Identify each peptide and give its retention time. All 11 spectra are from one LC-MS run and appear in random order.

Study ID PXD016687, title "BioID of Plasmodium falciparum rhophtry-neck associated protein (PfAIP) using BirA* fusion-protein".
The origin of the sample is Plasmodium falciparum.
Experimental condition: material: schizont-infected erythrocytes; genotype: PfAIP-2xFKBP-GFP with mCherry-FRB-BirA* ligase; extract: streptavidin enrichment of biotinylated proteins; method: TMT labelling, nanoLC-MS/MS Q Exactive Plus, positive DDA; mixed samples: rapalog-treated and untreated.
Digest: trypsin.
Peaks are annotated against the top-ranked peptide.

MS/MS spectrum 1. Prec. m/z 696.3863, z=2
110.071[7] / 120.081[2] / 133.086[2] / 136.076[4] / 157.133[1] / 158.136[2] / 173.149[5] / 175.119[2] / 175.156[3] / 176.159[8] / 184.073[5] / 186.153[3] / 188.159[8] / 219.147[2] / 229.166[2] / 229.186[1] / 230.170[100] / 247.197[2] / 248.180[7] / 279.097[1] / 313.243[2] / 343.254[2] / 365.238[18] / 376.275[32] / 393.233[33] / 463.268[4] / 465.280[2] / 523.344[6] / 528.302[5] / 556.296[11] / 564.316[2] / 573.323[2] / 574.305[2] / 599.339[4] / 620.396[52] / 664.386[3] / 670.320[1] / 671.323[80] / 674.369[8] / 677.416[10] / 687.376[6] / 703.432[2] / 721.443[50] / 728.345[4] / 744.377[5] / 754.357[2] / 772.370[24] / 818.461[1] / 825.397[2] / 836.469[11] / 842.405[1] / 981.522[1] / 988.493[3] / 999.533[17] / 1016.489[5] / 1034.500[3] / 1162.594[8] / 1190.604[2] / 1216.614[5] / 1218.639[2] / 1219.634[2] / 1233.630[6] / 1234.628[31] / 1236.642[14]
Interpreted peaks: 376.275 [y1 +K[TMT6plex]], 523.344 [y2 +F], 620.396 [y3 +P], 721.443 [y4 +T], 836.469 [y5 +D], 999.533 [y6 +Y], 393.233 [b1 +[TMT6plex]-Y], 556.296 [b2 +Y], 671.323 [b3 +D], 772.370 [b4 +T], 1016.489 [b6 +PF], 703.432 [y4-18], 818.461 [y5-18], 981.522 [y6-18], 754.357 [b4-18], 365.238 [a1], 528.302 [a2], 744.377 [a4], 988.493 [a6], 687.376 [prec-18^2], 279.097 [int YD], 120.081 [imm F], 136.076 [imm Y], 230.170 [tag ion]
Sequence: [TMT6plex]-YYDTPFK[TMT6plex] 99%
RT (min): 70.8

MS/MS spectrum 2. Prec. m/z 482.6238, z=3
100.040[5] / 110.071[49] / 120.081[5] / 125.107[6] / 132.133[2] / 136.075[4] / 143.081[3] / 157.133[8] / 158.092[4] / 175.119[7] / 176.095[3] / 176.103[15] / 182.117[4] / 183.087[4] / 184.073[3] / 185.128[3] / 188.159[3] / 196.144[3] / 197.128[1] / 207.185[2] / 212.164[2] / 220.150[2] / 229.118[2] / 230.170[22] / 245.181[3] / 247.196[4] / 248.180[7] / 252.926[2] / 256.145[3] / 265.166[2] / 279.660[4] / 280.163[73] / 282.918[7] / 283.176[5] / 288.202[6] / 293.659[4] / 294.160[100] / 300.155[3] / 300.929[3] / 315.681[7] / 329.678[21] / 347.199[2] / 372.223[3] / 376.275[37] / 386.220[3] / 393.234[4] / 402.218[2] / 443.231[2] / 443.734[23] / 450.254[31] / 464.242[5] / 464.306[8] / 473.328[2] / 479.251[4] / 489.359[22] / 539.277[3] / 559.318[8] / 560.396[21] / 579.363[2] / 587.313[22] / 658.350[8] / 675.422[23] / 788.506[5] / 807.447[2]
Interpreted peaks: 376.275 [y1 +K[TMT6plex]], 489.359 [y2 +L], 245.181 [y2^2], 560.396 [y3 +A], 675.422 [y4 +D], 788.506 [y5 +L], 393.234 [b1 +[TMT6plex]-Y], 450.254 [b2 +G], 587.313 [b3 +H], 294.160 [b3^2], 658.350 [b4 +A], 329.678 [b4^2], 386.220 [b5^2 +L], 443.734 [b6^2 +D], 479.251 [b7^2 +A], 559.318 [a3], 157.133 [int AL-28], 185.128 [int AL], 229.118 [int LD], 300.155 [int ALD], 110.071 [imm H], 136.075 [imm Y], 230.170 [tag ion]
Sequence: [TMT6plex]-YGHALDALK[TMT6plex] 99%
RT (min): 61.6

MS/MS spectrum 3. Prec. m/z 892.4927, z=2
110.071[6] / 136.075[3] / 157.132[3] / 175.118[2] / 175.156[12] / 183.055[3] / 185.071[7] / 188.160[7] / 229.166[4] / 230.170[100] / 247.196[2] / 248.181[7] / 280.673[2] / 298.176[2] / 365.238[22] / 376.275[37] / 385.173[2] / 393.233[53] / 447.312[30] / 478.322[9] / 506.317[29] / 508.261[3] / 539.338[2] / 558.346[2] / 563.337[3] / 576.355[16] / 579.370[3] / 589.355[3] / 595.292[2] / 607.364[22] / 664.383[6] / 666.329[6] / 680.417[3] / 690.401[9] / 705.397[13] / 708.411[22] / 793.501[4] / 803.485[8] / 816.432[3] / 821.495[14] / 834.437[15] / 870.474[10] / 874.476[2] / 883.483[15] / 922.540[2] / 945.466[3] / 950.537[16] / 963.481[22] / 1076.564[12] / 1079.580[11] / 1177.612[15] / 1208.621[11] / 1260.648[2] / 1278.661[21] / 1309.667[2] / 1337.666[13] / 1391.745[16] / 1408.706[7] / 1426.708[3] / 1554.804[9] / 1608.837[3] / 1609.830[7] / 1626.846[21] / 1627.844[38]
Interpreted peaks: 376.275 [y1 +K[TMT6plex]], 447.312 [y2 +A], 576.355 [y3 +E], 705.397 [y4 +E], 834.437 [y5 +E], 963.481 [y6 +E], 1076.564 [y7 +I], 1177.612 [y8 +T], 1278.661 [y9 +T], 1391.745 [y10 +L], 393.233 [b1 +[TMT6plex]-Y], 506.317 [b2 +L], 607.364 [b3 +T], 708.411 [b4 +T], 821.495 [b5 +I], 950.537 [b6 +E], 1079.580 [b7 +E], 1208.621 [b8 +E], 1337.666 [b9 +E], 1408.706 [b10 +A], 558.346 [y3-18], 816.432 [y5-18], 945.466 [y6-18], 1260.648 [y9-18], 589.355 [b3-18], 690.401 [b4-18], 803.485 [b5-18], 365.238 [a1], 478.322 [a2], 579.370 [a3], 680.417 [a4], 793.501 [a5], 922.540 [a6], 1309.667 [a9], 883.483 [prec-18^2], 136.075 [imm Y], 230.170 [tag ion]
Sequence: [TMT6plex]-YLTTIEEEEAK[TMT6plex] 99%
RT (min): 77.9

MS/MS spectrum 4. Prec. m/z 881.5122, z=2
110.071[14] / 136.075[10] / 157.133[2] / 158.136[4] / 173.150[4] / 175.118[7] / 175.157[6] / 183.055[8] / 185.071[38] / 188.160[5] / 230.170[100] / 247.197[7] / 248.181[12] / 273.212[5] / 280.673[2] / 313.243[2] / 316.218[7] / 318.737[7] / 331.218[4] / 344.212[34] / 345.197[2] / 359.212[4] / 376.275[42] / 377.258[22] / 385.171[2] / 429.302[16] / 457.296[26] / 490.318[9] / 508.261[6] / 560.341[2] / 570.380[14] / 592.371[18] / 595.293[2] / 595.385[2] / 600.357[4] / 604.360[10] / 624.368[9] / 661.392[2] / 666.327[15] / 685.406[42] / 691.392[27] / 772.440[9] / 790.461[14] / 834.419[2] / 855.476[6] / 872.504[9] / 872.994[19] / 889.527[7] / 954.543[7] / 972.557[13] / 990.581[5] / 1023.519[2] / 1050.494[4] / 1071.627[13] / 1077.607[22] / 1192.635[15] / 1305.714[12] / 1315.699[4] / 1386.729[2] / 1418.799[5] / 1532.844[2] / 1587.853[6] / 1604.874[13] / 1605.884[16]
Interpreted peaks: 376.275 [y1 +K[TMT6plex]], 490.318 [y2 +N], 604.360 [y3 +N], 691.392 [y4 +S], 790.461 [y5 +V], 889.527 [y6 +V], 990.581 [y7 +T], 1077.607 [y8 +S], 1192.635 [y9 +D], 1305.714 [y10 +L], 1418.799 [y11 +I], 344.212 [b1 +[TMT6plex]-N], 457.296 [b2 +I], 570.380 [b3 +L], 685.406 [b4 +D], 772.440 [b5 +S], 972.557 [b7 +TV], 1071.627 [b8 +V], 1386.729 [b11 +SNN], 855.476 [b6-18], 954.543 [b7-18], 316.218 [a1], 429.302 [a2], 872.504 [prec-18^2], 872.994 [prec-17^2], 230.170 [tag ion]
Sequence: [TMT6plex]-NILDSTVVSNNK[TMT6plex] 99%
RT (min): 71.5

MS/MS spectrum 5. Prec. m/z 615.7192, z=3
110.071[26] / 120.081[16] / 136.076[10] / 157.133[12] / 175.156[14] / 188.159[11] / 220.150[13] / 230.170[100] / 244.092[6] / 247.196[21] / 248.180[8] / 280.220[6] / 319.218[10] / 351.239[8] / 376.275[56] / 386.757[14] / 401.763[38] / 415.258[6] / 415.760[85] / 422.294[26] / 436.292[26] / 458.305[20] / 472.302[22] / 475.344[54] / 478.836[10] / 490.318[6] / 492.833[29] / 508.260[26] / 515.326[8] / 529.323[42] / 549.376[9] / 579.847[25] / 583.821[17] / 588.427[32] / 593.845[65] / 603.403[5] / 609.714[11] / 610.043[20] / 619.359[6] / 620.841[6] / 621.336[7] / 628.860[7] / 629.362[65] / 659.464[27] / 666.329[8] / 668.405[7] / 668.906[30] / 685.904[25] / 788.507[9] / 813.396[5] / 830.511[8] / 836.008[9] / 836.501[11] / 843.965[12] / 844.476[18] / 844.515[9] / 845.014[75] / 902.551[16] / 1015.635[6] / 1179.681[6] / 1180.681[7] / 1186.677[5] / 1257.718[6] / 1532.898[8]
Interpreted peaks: 376.275 [y1 +K[TMT6plex]], 475.344 [y2 +V], 588.427 [y3 +I], 659.464 [y4 +A], 788.507 [y5 +E], 902.551 [y6 +N], 1015.635 [y7 +I], 351.239 [b2^2 +[TMT6plex]-K[TMT6plex]N], 830.511 [b3 +E], 415.760 [b3^2], 472.302 [b4^2 +I], 529.323 [b5^2 +N], 1186.677 [b6 +E], 593.845 [b6^2], 1257.718 [b7 +A], 629.362 [b7^2], 685.904 [b8^2 +I], 609.714 [prec-18^3], 610.043 [prec-17^3], 244.092 [int NE], 230.170 [tag ion]
Sequence: [TMT6plex]-K[TMT6plex]NEINEAIVK[TMT6plex] 99%
RT (min): 56.8

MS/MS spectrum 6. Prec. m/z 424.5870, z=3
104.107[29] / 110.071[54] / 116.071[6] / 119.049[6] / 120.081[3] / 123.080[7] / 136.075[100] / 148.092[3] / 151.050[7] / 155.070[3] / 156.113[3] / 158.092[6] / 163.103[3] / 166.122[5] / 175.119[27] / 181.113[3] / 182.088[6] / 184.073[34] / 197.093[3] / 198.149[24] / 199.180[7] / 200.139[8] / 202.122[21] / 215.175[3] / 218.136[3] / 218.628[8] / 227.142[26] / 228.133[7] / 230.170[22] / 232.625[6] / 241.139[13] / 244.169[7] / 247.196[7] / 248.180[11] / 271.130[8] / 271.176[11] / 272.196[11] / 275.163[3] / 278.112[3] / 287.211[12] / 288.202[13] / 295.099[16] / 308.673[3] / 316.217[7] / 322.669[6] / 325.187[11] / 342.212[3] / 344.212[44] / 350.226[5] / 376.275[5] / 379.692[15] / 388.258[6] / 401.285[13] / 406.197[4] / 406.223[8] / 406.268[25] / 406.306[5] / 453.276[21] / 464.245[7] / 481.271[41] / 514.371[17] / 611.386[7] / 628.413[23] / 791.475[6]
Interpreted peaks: 175.119 [y1 +R], 288.202 [y2 +L], 401.285 [y3 +I], 514.371 [y4 +L], 628.413 [y5 +N], 791.475 [y6 +Y], 344.212 [b1 +[TMT6plex]-N], 481.271 [b2 +H], 241.139 [b2^2], 322.669 [b3^2 +Y], 379.692 [b4^2 +N], 158.092 [y1-17], 271.176 [y2-17], 611.386 [y5-17], 464.245 [b2-17], 232.625 [b2-17^2], 316.217 [a1], 453.276 [a2], 200.139 [int NL-28], 228.133 [int NL], 278.112 [int YN], 110.071 [imm H], 136.075 [imm Y], 230.170 [tag ion]
Sequence: [TMT6plex]-NHYNLILR 99%
RT (min): 50.0

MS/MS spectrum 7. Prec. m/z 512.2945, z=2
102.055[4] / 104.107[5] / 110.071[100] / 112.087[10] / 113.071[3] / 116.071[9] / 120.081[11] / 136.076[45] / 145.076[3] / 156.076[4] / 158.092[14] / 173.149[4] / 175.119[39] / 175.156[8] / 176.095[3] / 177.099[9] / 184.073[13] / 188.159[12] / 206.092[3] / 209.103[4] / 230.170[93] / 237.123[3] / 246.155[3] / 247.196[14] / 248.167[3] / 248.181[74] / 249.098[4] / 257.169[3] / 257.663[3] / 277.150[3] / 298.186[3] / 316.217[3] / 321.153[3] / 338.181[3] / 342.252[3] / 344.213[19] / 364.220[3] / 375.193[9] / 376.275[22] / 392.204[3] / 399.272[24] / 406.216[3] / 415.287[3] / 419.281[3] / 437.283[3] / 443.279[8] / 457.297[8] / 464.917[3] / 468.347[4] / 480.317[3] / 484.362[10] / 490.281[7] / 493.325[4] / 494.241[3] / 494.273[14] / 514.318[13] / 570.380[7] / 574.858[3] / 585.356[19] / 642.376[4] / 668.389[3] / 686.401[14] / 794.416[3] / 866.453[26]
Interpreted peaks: 175.119 [y1 +R], 338.181 [y2 +Y], 344.213 [b1 +[TMT6plex]-N], 443.279 [b2 +V], 514.318 [b3 +A], 585.356 [b4 +A], 686.401 [b5 +T], 158.092 [y1-17], 321.153 [y2-17], 668.389 [b5-18], 316.217 [a1], 415.287 [a2], 112.087 [imm R-17], 136.076 [imm Y], 230.170 [tag ion]
Sequence: [TMT6plex]-NVAATYR 98%
RT (min): 26.6

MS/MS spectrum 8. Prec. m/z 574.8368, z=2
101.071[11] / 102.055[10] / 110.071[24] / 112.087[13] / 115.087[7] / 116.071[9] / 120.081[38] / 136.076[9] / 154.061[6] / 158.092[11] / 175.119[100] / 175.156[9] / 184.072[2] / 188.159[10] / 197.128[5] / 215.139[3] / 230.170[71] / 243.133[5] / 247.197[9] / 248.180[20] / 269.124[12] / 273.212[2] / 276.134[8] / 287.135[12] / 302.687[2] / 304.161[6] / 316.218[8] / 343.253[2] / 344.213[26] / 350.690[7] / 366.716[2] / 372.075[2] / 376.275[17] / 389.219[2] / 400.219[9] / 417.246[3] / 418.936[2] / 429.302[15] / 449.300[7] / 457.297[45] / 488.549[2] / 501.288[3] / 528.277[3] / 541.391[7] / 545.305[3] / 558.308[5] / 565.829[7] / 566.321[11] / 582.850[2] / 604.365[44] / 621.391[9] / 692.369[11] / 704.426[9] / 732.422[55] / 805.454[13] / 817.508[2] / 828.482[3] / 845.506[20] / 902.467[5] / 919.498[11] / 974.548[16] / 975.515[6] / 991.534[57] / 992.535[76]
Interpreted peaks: 175.119 [y1 +R], 304.161 [y2 +E], 417.246 [y3 +L], 545.305 [y4 +Q], 692.369 [y5 +F], 805.454 [y6 +L], 344.213 [b1 +[TMT6plex]-N], 457.297 [b2 +L], 604.365 [b3 +F], 732.422 [b4 +Q], 845.506 [b5 +L], 974.548 [b6 +E], 158.092 [y1-17], 287.135 [y2-17], 400.219 [y3-17], 528.277 [y4-17], 828.482 [b5-17], 316.218 [a1], 429.302 [a2], 704.426 [a4], 817.508 [a5], 565.829 [prec-18^2], 566.321 [prec-17^2], 215.139 [int LE-28], 243.133 [int LE], 276.134 [int FQ], 389.219 [int LFQ], 101.071 [imm Q], 102.055 [imm E], 112.087 [imm R-17], 120.081 [imm F], 230.170 [tag ion]
Sequence: [TMT6plex]-NLFQLER 99%
RT (min): 76.4

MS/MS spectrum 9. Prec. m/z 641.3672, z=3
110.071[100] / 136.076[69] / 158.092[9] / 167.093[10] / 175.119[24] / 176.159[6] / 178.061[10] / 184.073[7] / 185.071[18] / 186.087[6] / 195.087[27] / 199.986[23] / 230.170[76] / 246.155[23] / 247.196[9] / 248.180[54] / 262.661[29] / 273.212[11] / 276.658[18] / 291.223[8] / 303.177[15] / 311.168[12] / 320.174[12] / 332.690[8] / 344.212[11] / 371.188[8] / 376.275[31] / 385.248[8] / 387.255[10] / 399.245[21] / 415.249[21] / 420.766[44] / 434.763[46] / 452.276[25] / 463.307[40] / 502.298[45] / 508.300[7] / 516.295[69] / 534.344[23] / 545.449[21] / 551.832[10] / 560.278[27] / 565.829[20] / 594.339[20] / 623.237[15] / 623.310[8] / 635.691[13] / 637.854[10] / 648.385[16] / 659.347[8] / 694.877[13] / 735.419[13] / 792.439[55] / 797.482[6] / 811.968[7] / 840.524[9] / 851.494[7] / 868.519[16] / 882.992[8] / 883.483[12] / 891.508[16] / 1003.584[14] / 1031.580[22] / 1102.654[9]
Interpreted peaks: 376.275 [y1 +K[TMT6plex]], 463.307 [y2 +S], 534.344 [y3 +A], 648.385 [y4 +N], 735.419 [y5 +S], 792.439 [y6 +G], 891.508 [y7 +V], 797.482 [b5], 399.245 [b5^2], 868.519 [b6 +A], 434.763 [b6^2], 1031.580 [b7 +Y], 516.295 [b7^2], 565.829 [b8^2 +V], 594.339 [b9^2 +G], 637.854 [b10^2 +S], 694.877 [b11^2 +N], 851.494 [b6-17], 840.524 [a6], 1003.584 [a7], 635.691 [prec-17^3], 136.076 [imm Y], 230.170 [tag ion]
Sequence: [TMT6plex]-RPLSNAYVGSNASK[TMT6plex] 99%
RT (min): 39.1

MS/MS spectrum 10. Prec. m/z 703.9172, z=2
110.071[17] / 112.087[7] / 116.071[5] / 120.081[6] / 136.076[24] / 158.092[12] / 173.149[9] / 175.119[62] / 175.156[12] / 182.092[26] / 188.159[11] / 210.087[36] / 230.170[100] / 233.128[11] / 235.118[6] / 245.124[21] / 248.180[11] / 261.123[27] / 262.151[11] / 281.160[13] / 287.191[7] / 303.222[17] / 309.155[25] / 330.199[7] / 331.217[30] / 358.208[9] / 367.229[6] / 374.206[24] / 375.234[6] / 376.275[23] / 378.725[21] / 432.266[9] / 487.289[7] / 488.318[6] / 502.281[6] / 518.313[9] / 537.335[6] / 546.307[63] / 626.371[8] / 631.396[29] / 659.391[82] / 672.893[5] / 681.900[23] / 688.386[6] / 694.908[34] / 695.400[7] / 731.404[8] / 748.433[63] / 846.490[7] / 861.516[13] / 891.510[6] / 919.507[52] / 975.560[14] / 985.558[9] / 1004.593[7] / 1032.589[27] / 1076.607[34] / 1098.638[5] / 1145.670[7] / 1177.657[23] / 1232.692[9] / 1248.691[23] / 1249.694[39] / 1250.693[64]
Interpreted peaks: 175.119 [y1 +R], 262.151 [y2 +S], 375.234 [y3 +I], 488.318 [y4 +I], 748.433 [y6 +PY], 861.516 [y7 +I], 975.560 [y8 +N], 1076.607 [y9 +T], 331.217 [b1 +[TMT6plex]-T], 432.266 [b2 +T], 546.307 [b3 +N], 659.391 [b4 +I], 919.507 [b6 +PY], 1032.589 [b7 +I], 1145.670 [b8 +I], 158.092 [y1-17], 245.124 [y2-17], 358.208 [y3-17], 731.404 [y6-17], 303.222 [a1], 518.313 [a3], 631.396 [a4], 891.510 [a6], 1004.593 [a7], 694.908 [prec-18^2], 695.400 [prec-17^2], 233.128 [int PY-28], 261.123 [int PY], 374.206 [int IPY], 487.289 [int IPYI], 112.087 [imm R-17], 136.076 [imm Y], 230.170 [tag ion]
Sequence: [TMT6plex]-TTNIPYIISR 99%
RT (min): 76.6

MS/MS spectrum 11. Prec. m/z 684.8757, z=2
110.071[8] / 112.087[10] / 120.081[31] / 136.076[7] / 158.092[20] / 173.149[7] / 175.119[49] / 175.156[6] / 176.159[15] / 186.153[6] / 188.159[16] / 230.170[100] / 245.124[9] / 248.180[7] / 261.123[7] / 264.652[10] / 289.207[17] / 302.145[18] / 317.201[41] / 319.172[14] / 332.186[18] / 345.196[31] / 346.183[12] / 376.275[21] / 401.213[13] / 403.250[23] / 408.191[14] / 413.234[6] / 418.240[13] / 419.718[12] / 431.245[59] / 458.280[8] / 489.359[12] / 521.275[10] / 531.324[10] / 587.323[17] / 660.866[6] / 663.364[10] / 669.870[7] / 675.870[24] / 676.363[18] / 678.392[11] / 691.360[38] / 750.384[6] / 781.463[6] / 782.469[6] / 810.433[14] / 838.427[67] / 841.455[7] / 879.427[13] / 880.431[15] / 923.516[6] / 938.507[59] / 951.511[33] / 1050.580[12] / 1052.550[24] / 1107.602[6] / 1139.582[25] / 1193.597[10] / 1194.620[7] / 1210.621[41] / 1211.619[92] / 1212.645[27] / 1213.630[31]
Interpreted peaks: 175.119 [y1 +R], 319.172 [y3 +GS], 418.240 [y4 +V], 531.324 [y5 +I], 678.392 [y6 +F], 841.455 [y7 +Y], 938.507 [y8 +P], 1052.550 [y9 +N], 317.201 [b1 +[TMT6plex]-S], 431.245 [b2 +N], 691.360 [b4 +PY], 838.427 [b5 +F], 951.511 [b6 +I], 1050.580 [b7 +V], 1107.602 [b8 +G], 158.092 [y1-17], 245.124 [y2-17], 302.145 [y3-17], 401.213 [y4-17], 413.234 [b2-18], 289.207 [a1], 403.250 [a2], 663.364 [a4], 810.433 [a5], 923.516 [a6], 675.870 [prec-18^2], 676.363 [prec-17^2], 261.123 [int PY], 408.191 [int PYF], 521.275 [int PYFI], 112.087 [imm R-17], 120.081 [imm F], 136.076 [imm Y], 230.170 [tag ion]
Sequence: [TMT6plex]-SNPYFIVGSR 99%
RT (min): 67.2